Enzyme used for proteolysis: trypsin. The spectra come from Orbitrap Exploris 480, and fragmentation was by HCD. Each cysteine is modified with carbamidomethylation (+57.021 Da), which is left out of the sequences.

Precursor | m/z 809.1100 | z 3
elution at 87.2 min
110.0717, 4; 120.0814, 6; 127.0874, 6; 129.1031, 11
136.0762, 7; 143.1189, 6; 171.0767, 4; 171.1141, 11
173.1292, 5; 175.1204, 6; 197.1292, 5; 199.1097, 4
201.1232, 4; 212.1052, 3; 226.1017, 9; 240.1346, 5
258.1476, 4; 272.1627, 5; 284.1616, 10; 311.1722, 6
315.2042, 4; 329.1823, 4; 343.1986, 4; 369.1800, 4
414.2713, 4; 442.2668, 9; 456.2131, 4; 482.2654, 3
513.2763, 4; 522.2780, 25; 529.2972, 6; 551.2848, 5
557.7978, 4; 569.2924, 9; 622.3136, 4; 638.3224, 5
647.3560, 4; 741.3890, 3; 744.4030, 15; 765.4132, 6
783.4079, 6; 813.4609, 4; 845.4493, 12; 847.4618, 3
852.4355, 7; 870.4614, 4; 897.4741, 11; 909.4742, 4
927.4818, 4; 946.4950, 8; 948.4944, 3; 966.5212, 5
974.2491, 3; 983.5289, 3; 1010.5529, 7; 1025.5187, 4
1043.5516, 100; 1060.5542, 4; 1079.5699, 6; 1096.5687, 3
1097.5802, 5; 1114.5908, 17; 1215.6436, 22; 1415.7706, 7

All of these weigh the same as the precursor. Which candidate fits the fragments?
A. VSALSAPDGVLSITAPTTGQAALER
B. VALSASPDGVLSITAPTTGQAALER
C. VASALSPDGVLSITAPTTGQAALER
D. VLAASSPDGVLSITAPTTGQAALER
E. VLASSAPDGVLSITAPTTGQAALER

C = VASALSPDGVLSITAPTTGQAALER. For the b and y ions, the match counts are 16 for A, 17 for B, 19 for C, 16 for D and 15 for E.

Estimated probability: 99%
Annotation: {"175.1204": "y1", "744.4030": "y7", "845.4493": "y8", "946.4950": "y9", "1043.5516": "y10", "522.2780": "y10^2", "1114.5908": "y11", "557.7978": "y11^2", "1215.6436": "y12", "1415.7706": "y14", "171.1141": "b2", "258.1476": "b3", "329.1823": "b4", "442.2668": "b5", "529.2972": "b6", "741.3890": "b8", "897.4741": "b10", "1010.5529": "b11", "1097.5802": "b12", "1025.5187": "y10-H2O", "513.2763": "y10-H2O^2", "1096.5687": "y11-H2O", "983.5289": "y20-H2O^2", "240.1346": "b3-H2O", "311.1722": "b4-H2O", "1079.5699": "b12-H2O", "143.1189": "a2", "414.2713": "a5", "173.1292": "int. LS-CO", "199.1097": "int. PT", "201.1232": "int. LS", "272.1627": "int. SAL", "343.1986": "int. ASAL", "369.1800": "int. PDGV", "482.2654": "int. PDGVL", "569.2924": "int. PDGVLS"}